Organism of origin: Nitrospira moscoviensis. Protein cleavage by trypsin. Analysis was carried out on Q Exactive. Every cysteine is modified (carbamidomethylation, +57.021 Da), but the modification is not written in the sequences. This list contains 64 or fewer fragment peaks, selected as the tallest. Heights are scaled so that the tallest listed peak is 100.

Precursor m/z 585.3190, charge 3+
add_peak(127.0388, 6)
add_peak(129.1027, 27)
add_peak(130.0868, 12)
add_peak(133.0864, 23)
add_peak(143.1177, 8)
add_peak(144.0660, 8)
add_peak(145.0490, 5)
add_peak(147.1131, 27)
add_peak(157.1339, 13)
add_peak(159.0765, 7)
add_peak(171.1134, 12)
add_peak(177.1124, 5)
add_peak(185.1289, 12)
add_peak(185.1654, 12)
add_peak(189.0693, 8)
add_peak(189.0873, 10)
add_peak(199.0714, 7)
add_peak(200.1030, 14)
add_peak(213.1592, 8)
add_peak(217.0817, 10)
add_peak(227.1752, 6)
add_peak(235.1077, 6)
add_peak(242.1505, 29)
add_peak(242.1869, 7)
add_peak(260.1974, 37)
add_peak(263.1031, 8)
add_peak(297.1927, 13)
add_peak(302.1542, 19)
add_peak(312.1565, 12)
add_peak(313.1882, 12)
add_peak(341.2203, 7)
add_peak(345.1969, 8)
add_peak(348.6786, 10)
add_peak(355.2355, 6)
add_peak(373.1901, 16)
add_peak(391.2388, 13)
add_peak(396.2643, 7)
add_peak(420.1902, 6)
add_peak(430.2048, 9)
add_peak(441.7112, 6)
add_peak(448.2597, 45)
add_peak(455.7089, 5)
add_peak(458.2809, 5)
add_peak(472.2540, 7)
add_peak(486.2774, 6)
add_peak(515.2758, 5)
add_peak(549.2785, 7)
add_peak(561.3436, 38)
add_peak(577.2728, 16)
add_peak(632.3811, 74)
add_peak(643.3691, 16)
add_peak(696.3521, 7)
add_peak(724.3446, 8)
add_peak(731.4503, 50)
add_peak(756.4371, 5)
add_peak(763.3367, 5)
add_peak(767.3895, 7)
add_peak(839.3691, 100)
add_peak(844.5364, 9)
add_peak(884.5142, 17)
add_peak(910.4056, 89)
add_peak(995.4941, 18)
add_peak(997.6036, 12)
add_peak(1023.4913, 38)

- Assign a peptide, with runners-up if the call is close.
  SARDFFDALVALGMLK
Estimated confidence: 0.99

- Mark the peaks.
  147.11 [y1], 260.20 [y2], 391.24 [y3], 448.26 [y4], 561.34 [y5], 632.38 [y6], 731.45 [y7], 844.54 [y8], 159.08 [b2], 430.20 [b4], 577.27 [b5], 724.34 [b6], 839.37 [b7], 420.19 [b7^2], 910.41 [b8], 455.71 [b8^2], 1023.49 [b9], 129.10 [y1-H2O], 130.09 [y1-NH3], 242.19 [y2-H2O], 549.28 [a5], 696.35 [a6], 995.49 [a9], 143.12 [int. VA-CO], 157.13 [int. AL-CO], 171.11 [int. VA], 185.13 [int. AL], 185.17 [int. LV-CO], 189.07 [int. GM], 213.16 [int. LV], 235.11 [int. DF-CO], 242.15 [int. ALG], 263.10 [int. DF], 302.15 [int. LGM], 341.22 [int. VALG], 355.24 [int. ALVA], 373.19 [int. ALGM]

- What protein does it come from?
  Tetracenomycin polyketide synthesis 8-O-methyl transferase TcmO (tcmO, A0A0K2GC41), residues 56 to 71.